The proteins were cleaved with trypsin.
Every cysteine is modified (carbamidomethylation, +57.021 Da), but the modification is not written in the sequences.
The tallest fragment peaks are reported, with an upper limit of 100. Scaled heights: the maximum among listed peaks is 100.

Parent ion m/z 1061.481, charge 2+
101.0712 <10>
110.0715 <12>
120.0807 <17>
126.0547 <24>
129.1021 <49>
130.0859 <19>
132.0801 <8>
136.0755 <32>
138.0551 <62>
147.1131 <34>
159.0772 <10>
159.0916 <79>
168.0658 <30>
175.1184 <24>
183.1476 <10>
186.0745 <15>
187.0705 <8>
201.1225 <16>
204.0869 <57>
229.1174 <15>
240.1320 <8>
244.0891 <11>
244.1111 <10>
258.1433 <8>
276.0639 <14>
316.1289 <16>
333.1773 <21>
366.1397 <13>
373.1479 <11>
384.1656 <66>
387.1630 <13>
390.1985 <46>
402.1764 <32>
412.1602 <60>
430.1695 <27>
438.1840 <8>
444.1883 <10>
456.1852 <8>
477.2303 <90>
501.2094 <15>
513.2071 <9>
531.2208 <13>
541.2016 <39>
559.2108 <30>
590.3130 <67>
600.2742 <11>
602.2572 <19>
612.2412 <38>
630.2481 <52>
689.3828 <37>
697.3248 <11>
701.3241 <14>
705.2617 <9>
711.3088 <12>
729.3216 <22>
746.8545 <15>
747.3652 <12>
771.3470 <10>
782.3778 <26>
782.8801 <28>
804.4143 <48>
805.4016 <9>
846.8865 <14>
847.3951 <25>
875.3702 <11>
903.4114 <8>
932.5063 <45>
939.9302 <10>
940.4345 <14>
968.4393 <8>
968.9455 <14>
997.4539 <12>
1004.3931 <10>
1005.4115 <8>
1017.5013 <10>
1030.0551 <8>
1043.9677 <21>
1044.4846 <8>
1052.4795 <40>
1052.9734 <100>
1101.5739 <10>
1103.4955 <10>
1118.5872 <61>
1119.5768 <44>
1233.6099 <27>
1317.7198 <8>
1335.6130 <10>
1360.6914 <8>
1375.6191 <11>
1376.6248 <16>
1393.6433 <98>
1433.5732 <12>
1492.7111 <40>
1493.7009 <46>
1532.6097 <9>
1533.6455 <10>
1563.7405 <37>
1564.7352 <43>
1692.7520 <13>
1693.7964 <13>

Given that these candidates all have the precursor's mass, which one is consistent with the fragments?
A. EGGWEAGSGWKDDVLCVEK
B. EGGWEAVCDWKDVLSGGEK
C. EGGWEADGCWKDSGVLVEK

Candidate B.

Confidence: 0.99
Matched peaks: 1052.9734 is prec-NH3++, 1393.6433 is y12, 477.2303 is y5, 159.0916 is immonium W, 590.3130 is y6, 1118.5872 is y10, 412.1602 is b4-H2O, 630.2481 is b6, 129.1021 is y1-H2O, 804.4143 is y8, 390.1985 is y4, 932.5063 is y9, 1564.7352 is y14 M+1, 1052.4795 is prec-H2O++, 1492.7111 is y13, 541.2016 is b5-H2O, 612.2412 is b6-H2O, 689.3828 is y7, 1563.7405 is y14, 147.1131 is y1, 402.1764 is a4, 559.2108 is b5, 782.8801 is y14++ M+1, 430.1695 is b4, 1233.6099 is y11, 782.3778 is y14++, 847.3951 is y15++ M+1, 729.3216 is b7, 333.1773 is y3, 130.0859 is y1-NH3, 602.2572 is a6, 316.1289 is int. WE, 201.1225 is int. LS, 1376.6248 is y12-NH3, 746.8545 is y13++, 968.9455 is y17++ M+1, 276.0639 is int. CD, 701.3241 is a7, 846.8865 is y15++, 940.4345 is y16++ M+1, 387.1630 is int. WEA, 531.2208 is a5, 1433.5732 is b12, 711.3088 is b7-H2O, 1375.6191 is y12-H2O, 373.1479 is int. GWE, 244.0891 is b3, 697.3248 is y12++, 939.9302 is y16++, 159.0772 is a2, 1004.3931 is b9, 1101.5739 is y10-NH3, 444.1883 is int. GWEA, 187.0705 is b2, 258.1433 is y2-H2O, 968.4393 is y17++